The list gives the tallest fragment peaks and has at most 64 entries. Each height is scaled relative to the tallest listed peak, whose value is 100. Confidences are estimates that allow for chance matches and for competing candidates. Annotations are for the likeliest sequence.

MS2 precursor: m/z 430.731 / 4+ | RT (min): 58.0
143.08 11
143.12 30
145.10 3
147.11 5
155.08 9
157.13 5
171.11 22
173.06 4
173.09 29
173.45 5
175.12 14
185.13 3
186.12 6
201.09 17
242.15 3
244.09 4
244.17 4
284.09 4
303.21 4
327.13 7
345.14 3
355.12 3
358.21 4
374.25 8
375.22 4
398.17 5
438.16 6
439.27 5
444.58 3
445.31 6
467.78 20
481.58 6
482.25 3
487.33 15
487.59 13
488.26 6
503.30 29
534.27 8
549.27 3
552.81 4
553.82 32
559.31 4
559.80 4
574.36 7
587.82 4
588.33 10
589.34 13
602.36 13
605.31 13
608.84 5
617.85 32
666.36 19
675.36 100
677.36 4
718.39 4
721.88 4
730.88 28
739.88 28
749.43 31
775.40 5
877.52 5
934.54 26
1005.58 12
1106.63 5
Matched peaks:
- 175.12: y(1)
- 303.21: y(2)
- 374.25: y(3)
- 487.33: y(4)
- 244.17: y(4)^2
- 602.36: y(5)
- 749.43: y(6)
- 375.22: y(6)^2
- 877.52: y(7)
- 439.27: y(7)^2
- 934.54: y(8)
- 467.78: y(8)^2
- 1005.58: y(9)
- 503.30: y(9)^2
- 1106.63: y(10)
- 553.82: y(10)^2
- 589.34: y(11)^2
- 617.85: y(12)^2
- 675.36: y(13)^2
- 739.88: y(14)^2
- 775.40: y(15)^2
- 171.11: b(2)
- 242.15: b(3)
- 608.84: y(12)-H2O^2
- 666.36: y(13)-H2O^2
- 730.88: y(14)-H2O^2
- 143.12: a(2)
- 143.08: int(AA)
- 145.10: int(AT-CO)
- 155.08: int(AT-H2O)
- 157.13: int(LA-CO)
- 173.06: int(N[Deamidated]G)
- 173.09: int(AT)
- 185.13: int(LA)
- 186.12: int(GK)
- 201.09: int(AE)
- 244.09: int(N[Deamidated]GA)
- 345.14: int(N[Deamidated]GAT)
- 358.21: int(TAGK)
Ranked matches: {"VAAEN[Deamidated]GATAGKFDLAKR": 0.99}
Modifications: deamidation on N5
Chemical formula: C74H122N22O25
Explained intensity: 81%

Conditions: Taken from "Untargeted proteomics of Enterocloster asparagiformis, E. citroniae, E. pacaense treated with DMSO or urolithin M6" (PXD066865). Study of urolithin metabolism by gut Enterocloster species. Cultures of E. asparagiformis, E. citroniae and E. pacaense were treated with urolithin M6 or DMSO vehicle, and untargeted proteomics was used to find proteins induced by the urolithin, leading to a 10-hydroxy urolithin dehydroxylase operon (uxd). The sample: material: cell lysate; treatment: vehicle (DMSO); time: 4 h. Protease: trypsin. Instrument = Orbitrap Fusion.